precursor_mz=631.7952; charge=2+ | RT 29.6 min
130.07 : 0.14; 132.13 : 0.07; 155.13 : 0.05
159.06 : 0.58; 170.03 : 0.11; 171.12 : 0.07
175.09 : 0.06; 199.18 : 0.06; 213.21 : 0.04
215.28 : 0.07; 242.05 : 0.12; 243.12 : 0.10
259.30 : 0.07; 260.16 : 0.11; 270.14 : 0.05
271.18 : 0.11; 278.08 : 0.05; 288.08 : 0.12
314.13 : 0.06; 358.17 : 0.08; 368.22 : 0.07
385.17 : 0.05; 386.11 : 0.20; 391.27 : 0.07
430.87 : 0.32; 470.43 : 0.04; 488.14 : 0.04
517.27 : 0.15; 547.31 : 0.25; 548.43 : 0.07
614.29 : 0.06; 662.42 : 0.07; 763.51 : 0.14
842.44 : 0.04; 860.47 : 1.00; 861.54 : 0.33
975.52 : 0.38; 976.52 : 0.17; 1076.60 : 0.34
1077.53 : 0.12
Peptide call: WTDPTDGVICR, 99%
Mods: none
Calculated monoisotopic mass: 1261.5761 Da
Mass error: -0.2 ppm
Cleavages seen: 9 of 10
From protein: Sushi domain-containing protein 2 (Susd2, Q9DBX3)
Organism: Mus musculus
Neutral mass: 1261.576 Da
Residues the ladder does not order: G7-V8
Explained peaks:
130.07 : 0.14 "none"; 132.13 : 0.07 "none"; 155.13 : 0.05 "none"
159.06 : 0.58 "none"; 170.03 : 0.11 "none"; 171.12 : 0.07 "none"
175.09 : 0.06 "y1"; 199.18 : 0.06 "none"; 213.21 : 0.04 "none"
215.28 : 0.07 "none"; 242.05 : 0.12 "none"; 243.12 : 0.10 "none"
259.30 : 0.07 "none"; 260.16 : 0.11 "a2 or y2-H2O"; 270.14 : 0.05 "b2-H2O"
271.18 : 0.11 "b2-NH3"; 278.08 : 0.05 "y2"; 288.08 : 0.12 "b2"
314.13 : 0.06 "none"; 358.17 : 0.08 "none"; 368.22 : 0.07 "none"
385.17 : 0.05 "b3-H2O"; 386.11 : 0.20 "none"; 391.27 : 0.07 "y3"
430.87 : 0.32 "y8 2+"; 470.43 : 0.04 "none"; 488.14 : 0.04 "none"
517.27 : 0.15 "none"; 547.31 : 0.25 "y5"; 548.43 : 0.07 "y5 iso1"
614.29 : 0.06 "none"; 662.42 : 0.07 "y6"; 763.51 : 0.14 "y7"
842.44 : 0.04 "y8-H2O"; 860.47 : 1.00 "y8"; 861.54 : 0.33 "y8 iso1"
975.52 : 0.38 "y9"; 976.52 : 0.17 "y9 iso1"; 1076.60 : 0.34 "y10"
1077.53 : 0.12 "y10 iso1"

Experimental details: The sample was obtained from Mus musculus. The sample: strain: C57BL/6J; material: sciatic nerve myelin fraction (pooled nerves); extract: myelin isolated by sucrose gradient ultracentrifugation. Proteolysis was carried out with trypsin. MS/MS on Orbitrap Fusion Lumos, fragmentation by HCD. The fragment scans are low resolution (about ±0.5 m/z).